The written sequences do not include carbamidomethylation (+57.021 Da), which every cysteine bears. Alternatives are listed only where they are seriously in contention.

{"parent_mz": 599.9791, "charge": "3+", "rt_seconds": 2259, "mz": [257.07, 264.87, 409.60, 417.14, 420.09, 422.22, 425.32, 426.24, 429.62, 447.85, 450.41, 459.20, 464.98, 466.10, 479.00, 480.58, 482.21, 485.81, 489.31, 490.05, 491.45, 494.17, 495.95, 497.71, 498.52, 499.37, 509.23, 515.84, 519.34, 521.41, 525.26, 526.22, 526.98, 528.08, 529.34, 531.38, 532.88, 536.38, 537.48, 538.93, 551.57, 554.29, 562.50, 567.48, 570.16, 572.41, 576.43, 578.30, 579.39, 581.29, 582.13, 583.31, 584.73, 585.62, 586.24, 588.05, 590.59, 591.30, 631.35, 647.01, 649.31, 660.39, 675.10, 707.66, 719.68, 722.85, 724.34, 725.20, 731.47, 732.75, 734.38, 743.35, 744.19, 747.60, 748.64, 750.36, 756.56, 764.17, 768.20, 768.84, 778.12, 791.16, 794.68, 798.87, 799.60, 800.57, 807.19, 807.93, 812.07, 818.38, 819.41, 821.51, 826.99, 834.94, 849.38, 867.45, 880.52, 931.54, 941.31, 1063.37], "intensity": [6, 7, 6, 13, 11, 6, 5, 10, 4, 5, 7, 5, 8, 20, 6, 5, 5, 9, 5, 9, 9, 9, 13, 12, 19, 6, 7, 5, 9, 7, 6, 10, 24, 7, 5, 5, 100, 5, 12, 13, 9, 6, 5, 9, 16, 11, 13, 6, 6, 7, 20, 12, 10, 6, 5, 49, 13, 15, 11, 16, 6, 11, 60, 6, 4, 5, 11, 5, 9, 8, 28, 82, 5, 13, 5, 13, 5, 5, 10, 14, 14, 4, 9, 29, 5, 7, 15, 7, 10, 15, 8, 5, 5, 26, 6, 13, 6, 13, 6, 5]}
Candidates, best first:
  ALQHSGSSVLSADKNQR [0.99]
PTMs: none
Share of listed intensity explained: 33%
Cleavages seen: 9 of 16
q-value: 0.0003
Neutral mass: 1796.915 Da
Order taken from the database: A1-Q3, G6-S8, D13-K14, N15-R17
Peak assignments: 417.14 y3, 660.39 y5, 731.47 y6, 818.38 y7, 931.54 y8, 466.10 y8++, 515.84 y9++, 631.35 y12++, 675.10 y13++, 743.35 y14++, 768.20 b8, 867.45 b9, 570.16 b12++, 532.88 y15-H2O+++, 519.34 b5-H2O, 819.41 y7 iso1

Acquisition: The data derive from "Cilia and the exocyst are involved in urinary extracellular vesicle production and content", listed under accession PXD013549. Origin (species): Canis lupus familiaris. The sample: strain: MDCK; material: extracellular vesicles from conditioned medium; medium: MEM with 5% exosome-depleted FBS; extract: ultracentrifugation pellet, tryptic digest. Cleavage enzyme: trypsin. Measured on LTQ Orbitrap Elite. Expect fragment mass errors of up to 0.5 m/z.